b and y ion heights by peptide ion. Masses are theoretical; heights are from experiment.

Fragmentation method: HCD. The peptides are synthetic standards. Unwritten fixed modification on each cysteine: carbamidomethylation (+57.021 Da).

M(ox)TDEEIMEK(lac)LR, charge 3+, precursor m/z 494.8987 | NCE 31
- 175.1190 | 916 <y1>
- 244.6632 | 27 <y3++>
- 249.0903 | 231 <b2>
- 288.2030 | 631 <y2>
- 309.1845 | 50 <y4++>
- 364.1173 | 223 <b3>
- 374.7047 | 155 <y5++>
- 431.2468 | 62 <y6++>
- 488.3191 | 368 <y3>
- 493.1599 | 161 <b4>
- 598.2465 | 20 <b9++>
- 617.3617 | 1000 <y4>
- 622.2025 | 703 <b5>
- 735.2866 | 116 <b6>
- 748.4022 | 980 <y5>
- 861.4863 | 34 <y6>
- 866.3270 | 31 <b7>

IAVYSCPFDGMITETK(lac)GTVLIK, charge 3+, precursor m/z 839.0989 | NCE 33
- 147.1128 | 580 <y1>
- 185.1284 | 724 <b2>
- 187.1441 | 54 <y3++>
- 260.1969 | 366 <y2>
- 284.1969 | 406 <b3>
- 373.2809 | 425 <y3>
- 415.7709 | 60 <y7++>
- 447.2602 | 97 <b4>
- 466.2948 | 132 <y8++>
- 472.3493 | 219 <y4>
- 534.2922 | 31 <b5>
- 573.3970 | 152 <y5>
- 581.3399 | 24 <y10++>
- 630.4185 | 990 <y6>
- 830.5346 | 460 <y7>
- 911.4870 | 46 <y16++>
- 931.5823 | 689 <y8>
- 1060.6249 | 457 <y9>
- 1110.4924 | 50 <b10>
- 1161.6725 | 1000 <y10>
- 1274.7566 | 229 <y11>
- 1405.7971 | 34 <y12>
- 1462.8186 | 61 <y13>
- 1577.8455 | 50 <y14>
- 1821.9667 | 22 <y16>

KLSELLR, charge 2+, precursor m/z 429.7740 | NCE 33
- 175.1190 | 183 <y1>
- 242.1863 | 52 <b2>
- 288.2030 | 30 <y2>
- 401.2871 | 129 <y3>
- 458.2609 | 8 <b4>
- 530.3297 | 68 <y4>
- 571.3450 | 6 <b5>
- 617.3617 | 1000 <y5>
- 730.4457 | 771 <y6>

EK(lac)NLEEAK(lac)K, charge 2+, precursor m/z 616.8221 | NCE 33
- 147.1128 | 293 <y1>
- 330.1660 | 261 <b2>
- 347.2289 | 506 <y2>
- 408.1927 | 26 <b6++>
- 418.2660 | 431 <y3>
- 444.2089 | 146 <b3>
- 547.3086 | 537 <y4>
- 552.3008 | 40 <y8++>
- 557.2930 | 38 <b4>
- 676.3512 | 729 <y5>
- 686.3356 | 61 <b5>
- 789.4352 | 457 <y6>
- 815.3781 | 16 <b6>
- 903.4782 | 1000 <y7>
- 1103.5942 | 27 <y8>

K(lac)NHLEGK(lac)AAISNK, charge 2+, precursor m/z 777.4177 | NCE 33
- 147.1128 | 290 <y1>
- 261.1557 | 374 <y2>
- 315.1663 | 173 <b2>
- 348.1878 | 1000 <y3>
- 452.2252 | 688 <b3>
- 461.2718 | 269 <y4>
- 476.2484 | 225 <b7++>
- 511.7669 | 291 <b8++>
- 532.3090 | 214 <y5>
- 547.2855 | 163 <b9++>
- 565.3093 | 271 <b4>
- 603.3461 | 205 <y6>
- 603.8275 | 40 <b10++>
- 620.3383 | 476 <y11++>
- 677.3597 | 69 <y12++>
- 694.3519 | 365 <b5>
- 751.3734 | 178 <b6>
- 803.4622 | 61 <y7>
- 860.4836 | 362 <y8>
- 951.4894 | 372 <b7>
- 989.5262 | 490 <y9>
- 1022.5266 | 481 <b8>
- 1093.5636 | 788 <b9>
- 1102.6102 | 396 <y10>
- 1206.6477 | 377 <b10>
- 1239.6692 | 210 <y11>
- 1293.6797 | 52 <b11>
- 1353.7122 | 31 <y12>
- 1407.7227 | 56 <b12>

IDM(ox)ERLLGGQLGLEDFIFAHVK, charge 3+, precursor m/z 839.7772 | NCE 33
- 147.1128 | 757 <y1>
- 229.1183 | 298 <b2>
- 383.2401 | 385 <y3>
- 454.2773 | 300 <y4>
- 601.3456 | 498 <y5>
- 976.5251 | 344 <y8>
- 1105.5676 | 433 <y9>
- 1275.6732 | 1000 <y11>

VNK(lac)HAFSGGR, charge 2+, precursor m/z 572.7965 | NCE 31
- 175.1190 | 240 <y1>
- 214.1186 | 125 <b2>
- 232.1404 | 284 <y2>
- 289.1619 | 108 <y3>
- 366.1828 | 466 <y7++>
- 376.1939 | 248 <y4>
- 414.2347 | 271 <b3>
- 466.2408 | 391 <y8++>
- 523.2623 | 1000 <y5>
- 551.2936 | 179 <b4>
- 594.2994 | 827 <y6>
- 622.3307 | 130 <b5>
- 731.3583 | 833 <y7>
- 769.3992 | 34 <b6>
- 856.4312 | 29 <b7>
- 931.4744 | 136 <y8>
- 1045.5173 | 33 <y9>